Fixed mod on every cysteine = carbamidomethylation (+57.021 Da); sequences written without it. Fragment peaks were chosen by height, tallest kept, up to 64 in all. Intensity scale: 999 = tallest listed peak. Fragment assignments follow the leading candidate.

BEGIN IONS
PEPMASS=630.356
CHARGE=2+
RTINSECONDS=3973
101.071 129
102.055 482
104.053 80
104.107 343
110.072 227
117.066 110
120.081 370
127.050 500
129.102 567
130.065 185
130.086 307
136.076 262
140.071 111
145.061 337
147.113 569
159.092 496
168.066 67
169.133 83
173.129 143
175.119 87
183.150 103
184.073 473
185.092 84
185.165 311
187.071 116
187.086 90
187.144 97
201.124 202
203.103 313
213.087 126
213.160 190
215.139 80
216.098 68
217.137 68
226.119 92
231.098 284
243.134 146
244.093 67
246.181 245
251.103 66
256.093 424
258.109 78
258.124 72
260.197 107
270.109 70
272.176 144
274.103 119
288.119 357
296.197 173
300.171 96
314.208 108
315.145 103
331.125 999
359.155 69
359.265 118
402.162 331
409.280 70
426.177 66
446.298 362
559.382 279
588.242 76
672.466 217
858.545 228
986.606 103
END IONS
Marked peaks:
- 102.055: immonium E
- 117.066: a(1)
- 129.102: y(1)-H2O
- 130.086: y(1)-NH3
- 145.061: b(1)
- 147.113: y(1)
- 159.092: immonium W
- 246.181: y(2)
- 256.093: b(2)-H2O
- 258.109: internal EGA
- 274.103: b(2)
- 296.197: internal ILS-H2O
- 314.208: internal ILS
- 315.145: internal GAW
- 331.125: b(3)
- 359.265: y(3)
- 402.162: b(4)
- 446.298: y(4)
- 559.382: y(5)
- 588.242: b(5)
- 672.466: y(6)
- 858.545: y(7)
- 986.606: y(9)
Call: (+43.01)-TEGAWILSLVK
Confidence: high
Calculated monoisotopic mass: 1258.6921 Da | Cleavages seen: 10 of 10 | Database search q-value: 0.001 | Precursor neutral mass: 1258.697 Da

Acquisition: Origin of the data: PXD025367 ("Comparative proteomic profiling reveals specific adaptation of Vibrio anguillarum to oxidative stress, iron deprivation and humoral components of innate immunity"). Experimental condition: organism: Vibrio anguillarum. The digest was prepared with trypsin. Run on Q Exactive, fragmented with HCD.